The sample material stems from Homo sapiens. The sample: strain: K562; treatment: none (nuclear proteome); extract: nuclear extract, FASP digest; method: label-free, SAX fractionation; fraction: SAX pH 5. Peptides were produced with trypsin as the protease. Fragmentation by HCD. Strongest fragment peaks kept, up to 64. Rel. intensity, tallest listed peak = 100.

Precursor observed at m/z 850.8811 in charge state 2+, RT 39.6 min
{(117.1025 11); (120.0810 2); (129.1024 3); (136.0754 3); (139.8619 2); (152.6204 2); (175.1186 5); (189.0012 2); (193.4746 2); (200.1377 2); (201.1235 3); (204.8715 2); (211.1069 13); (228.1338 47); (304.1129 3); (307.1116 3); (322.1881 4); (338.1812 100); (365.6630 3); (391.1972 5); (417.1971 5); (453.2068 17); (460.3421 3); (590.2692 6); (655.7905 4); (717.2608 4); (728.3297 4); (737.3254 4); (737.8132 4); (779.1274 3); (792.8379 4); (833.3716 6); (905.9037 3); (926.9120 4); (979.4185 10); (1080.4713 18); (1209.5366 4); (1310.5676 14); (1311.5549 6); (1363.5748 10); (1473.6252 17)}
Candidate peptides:
#1 VQYTETEPYHN(+0.98)YR [almost certain, 99%]
Mass error: -0.1 ppm; Bond coverage: 8 of 12; Protein match: Zinc finger CCCH domain-containing protein 18 (ZC3H18, Q86VM9); Location: 390-402; Protein's organism: Homo sapiens; Precursor neutral mass: 1699.748 Da
Ions assigned: 175.1186 [y1]; 338.1812 [y2]; 453.2068 [y3]; 590.2692 [y4]; 979.4185 [y7]; 1080.4713 [y8]; 1310.5676 [y10]; 655.7905 [y10^2+]; 1473.6252 [y11]; 737.3254 [y11^2+]; 228.1338 [b2]; 391.1972 [b3]; 1363.5748 [b11]; 792.8379 [y12-NH3^2+]; 211.1069 [b2-NH3]; 833.3716 [b7-H2O]; 200.1377 [a2]; 136.0754 [immonium Y]